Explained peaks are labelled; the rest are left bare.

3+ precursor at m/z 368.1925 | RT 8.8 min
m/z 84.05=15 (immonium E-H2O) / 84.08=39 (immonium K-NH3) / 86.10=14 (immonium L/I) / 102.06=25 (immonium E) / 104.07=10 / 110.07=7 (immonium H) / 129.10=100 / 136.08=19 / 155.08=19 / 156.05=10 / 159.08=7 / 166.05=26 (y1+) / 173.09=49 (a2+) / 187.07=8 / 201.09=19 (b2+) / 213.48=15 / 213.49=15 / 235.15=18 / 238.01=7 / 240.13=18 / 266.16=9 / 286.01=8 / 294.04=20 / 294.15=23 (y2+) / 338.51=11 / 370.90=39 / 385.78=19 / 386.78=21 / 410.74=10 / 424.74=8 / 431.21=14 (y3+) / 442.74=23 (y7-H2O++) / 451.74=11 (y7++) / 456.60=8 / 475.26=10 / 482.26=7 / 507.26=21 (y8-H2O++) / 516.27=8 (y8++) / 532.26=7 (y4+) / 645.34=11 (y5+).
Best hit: AEEKLTHKM[+15.9949], firm
Monoisotopic mass: 1101.5488 Da; Precursor mass error: +6.2 ppm; Intensity explained: 43%; Backbone bonds with an ion: 7 of 8; Source protein: Stathmin (STMN1, P16949); Location: 97-105; Observed mass: 1101.556 Da; Order not shown by the fragments: E3-K4

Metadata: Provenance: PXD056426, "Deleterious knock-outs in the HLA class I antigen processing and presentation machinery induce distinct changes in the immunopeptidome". The sample was taken from Homo sapiens. HLA-I complexes immunoprecipitated with cross-linked W6/32 antibody from 10^8 cells, C18 desalting, iRT spike-in; Easy-nLC 1200 with 450 mm C18 column, 120 min gradient, Q Exactive HF-X, DDA Top20 and DIA. Experimental condition: strain: HAP1; material: cultured cells; extract: HLA class I immunopeptides (W6/32 immunoprecipitation). The peptides went into the measurement without being digested by a protease. Method used for fragmentation: HCD.